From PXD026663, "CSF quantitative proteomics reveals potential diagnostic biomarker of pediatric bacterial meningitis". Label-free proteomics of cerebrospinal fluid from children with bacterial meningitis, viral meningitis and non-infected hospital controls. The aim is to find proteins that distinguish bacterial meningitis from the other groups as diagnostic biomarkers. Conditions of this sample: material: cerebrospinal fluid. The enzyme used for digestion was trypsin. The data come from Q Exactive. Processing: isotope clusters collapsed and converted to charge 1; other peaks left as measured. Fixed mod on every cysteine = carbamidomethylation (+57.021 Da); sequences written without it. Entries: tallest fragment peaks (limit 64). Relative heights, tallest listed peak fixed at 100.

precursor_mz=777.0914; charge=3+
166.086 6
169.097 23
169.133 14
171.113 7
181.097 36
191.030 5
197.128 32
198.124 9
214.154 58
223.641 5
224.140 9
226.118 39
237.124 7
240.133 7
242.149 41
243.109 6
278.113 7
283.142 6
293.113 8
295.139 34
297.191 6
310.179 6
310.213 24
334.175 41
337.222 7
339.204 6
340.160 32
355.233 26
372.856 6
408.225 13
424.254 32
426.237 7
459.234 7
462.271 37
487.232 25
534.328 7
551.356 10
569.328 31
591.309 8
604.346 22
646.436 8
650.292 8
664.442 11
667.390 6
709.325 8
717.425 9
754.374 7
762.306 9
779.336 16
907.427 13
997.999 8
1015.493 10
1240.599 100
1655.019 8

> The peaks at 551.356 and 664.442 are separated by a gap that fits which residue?
Taking the difference yields 113.086, in agreement with leucine or isoleucine (L/I), residue mass 113.084.

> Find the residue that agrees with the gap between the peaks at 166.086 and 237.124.
The gap amounts to 71.038; the matching residue is alanine (A) at residue mass 71.037.

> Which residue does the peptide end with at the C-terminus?
Phenylalanine (F).

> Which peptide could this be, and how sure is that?
QIIPVINPTLPQNFYEKPAF
Estimated probability: 99%

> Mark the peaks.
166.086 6 y1
169.097 23 int. PA
169.133 14 int. PV-CO
171.113 7 unassigned
181.097 36 unassigned
191.030 5 unassigned
197.128 32 int. PV
198.124 9 int. PQ-CO
214.154 58 a2
223.641 5 unassigned
224.140 9 b2-H2O
226.118 39 int. PQ
237.124 7 y2
240.133 7 unassigned
242.149 41 b2
243.109 6 int. QN
278.113 7 unassigned
283.142 6 unassigned
293.113 8 int. YE
295.139 34 unassigned
297.191 6 int. KPA
310.179 6 unassigned
310.213 24 int. IPV
334.175 41 y3
337.222 7 b3-H2O
339.204 6 int. LPQ
340.160 32 int. PQN
355.233 26 b3
372.856 6 unassigned
408.225 13 unassigned
424.254 32 int. PVIN
426.237 7 int. INPT
459.234 7 unassigned
462.271 37 y4
487.232 25 int. PQNF
534.328 7 b5-NH3
551.356 10 b5
569.328 31 unassigned
591.309 8 y5
604.346 22 unassigned
646.436 8 b6-H2O
650.292 8 int. PQNFY
664.442 11 b6
667.390 6 unassigned
709.325 8 unassigned
717.425 9 unassigned
754.374 7 y6
762.306 9 unassigned
779.336 16 int. PQNFYE
907.427 13 unassigned
997.999 8 unassigned
1015.493 10 y8
1240.599 100 y10
1655.019 8 unassigned

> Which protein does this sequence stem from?
Reelin (RELN, P78509), residues 1226 to 1245.

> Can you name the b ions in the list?
b2, b3, b5 and b6.

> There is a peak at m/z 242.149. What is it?
Peak m/z 242.149 -> b2: the first 2 residues (QI), charge 1+.